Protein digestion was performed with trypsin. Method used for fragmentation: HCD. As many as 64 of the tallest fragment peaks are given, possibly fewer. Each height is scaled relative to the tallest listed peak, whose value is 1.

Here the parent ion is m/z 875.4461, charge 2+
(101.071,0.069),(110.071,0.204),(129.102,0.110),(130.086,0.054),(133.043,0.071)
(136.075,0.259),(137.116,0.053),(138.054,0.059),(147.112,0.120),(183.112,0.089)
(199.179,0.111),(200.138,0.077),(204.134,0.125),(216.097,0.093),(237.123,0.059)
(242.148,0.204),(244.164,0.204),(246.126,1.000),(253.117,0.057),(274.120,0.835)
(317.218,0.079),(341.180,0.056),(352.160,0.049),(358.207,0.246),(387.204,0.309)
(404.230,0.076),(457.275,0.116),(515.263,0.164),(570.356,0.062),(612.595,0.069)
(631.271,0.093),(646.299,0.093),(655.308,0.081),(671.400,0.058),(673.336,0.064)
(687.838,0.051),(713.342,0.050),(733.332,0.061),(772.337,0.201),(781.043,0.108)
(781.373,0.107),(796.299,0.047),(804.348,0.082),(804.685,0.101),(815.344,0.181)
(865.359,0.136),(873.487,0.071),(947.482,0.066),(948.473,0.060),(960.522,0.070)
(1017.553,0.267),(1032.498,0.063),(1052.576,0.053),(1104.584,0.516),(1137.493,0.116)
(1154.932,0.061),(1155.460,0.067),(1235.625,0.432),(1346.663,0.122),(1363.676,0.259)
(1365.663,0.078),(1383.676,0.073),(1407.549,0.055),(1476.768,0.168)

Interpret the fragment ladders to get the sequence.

A precursor at m/z 875.4461 with charge 2+ means a neutral mass of 1748.878 Da.

y ions, from the C-terminus, starting at water plus a proton (19.018):
y1 147.112: +128.094 = K
y2 244.164: +97.052 = P
y3 358.207: +114.043 = N
y4 457.275: +99.068 = V
y5 570.356: +113.081 = L/I
y6 671.400: +101.044 = T
y8 873.487: +202.087 = a gap that may be A + M, or T + T (this step gives no order)
y9 960.522: +87.035 = S
y10 1017.553: +57.031 = G
y11 1104.584: +87.031 = S
y12 1235.625: +131.041 = M
y13 1363.676: +128.051 = Q
y14 1476.768: +113.092 = L/I
From the last y ion to the whole peptide (MH+): 273.12 = a gap that may be C(+57.02) + L/I, or S + W (this step gives no order)

b ions, from the N-terminus, starting at a proton (1.007):
b2 274.120: +273.113 = a gap that may be C(+57.02) + L/I, or S + W (this step gives no order)
b3 387.204: +113.084 = L/I
b4 515.263: +128.059 = Q
b5 646.299: +131.036 = M
b6 733.332: +87.033 = S

Putting the steps together: [273.113 Da]LQMSGS[202.087 Da]TLVNPK. This is not a full sequence. L stands for leucine or isoleucine, which have the same mass.

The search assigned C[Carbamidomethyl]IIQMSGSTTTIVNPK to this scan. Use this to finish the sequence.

273.113 Da is C[Carbamidomethyl]I, whose residues add up to 273.115.
202.087 Da is TT, whose residues add up to 202.095.
The whole peptide comes to 1748.880 Da, against 1748.878 measured.

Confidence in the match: confident
Annotated peaks: 101.071 = Imm-Q, 129.102 = y1-H2O, 130.086 = y1-NH3, 133.043 = a1, 147.112 = y1, 242.148 = internal IQ, 244.164 = y2, 246.126 = a2, 274.120 = b2, 341.180 = y3-NH3, 358.207 = y3, 387.204 = b3, 457.275 = y4, 515.263 = b4, 570.356 = y5, 646.299 = b5, 671.400 = y6, 673.336 = y13-H2O^2+, 733.332 = b6, 772.337 = b7-H2O, 873.487 = y8, 960.522 = y9, 1017.553 = y10, 1104.584 = y11, 1235.625 = y12, 1346.663 = y13-NH3, 1363.676 = y13, 1476.768 = y14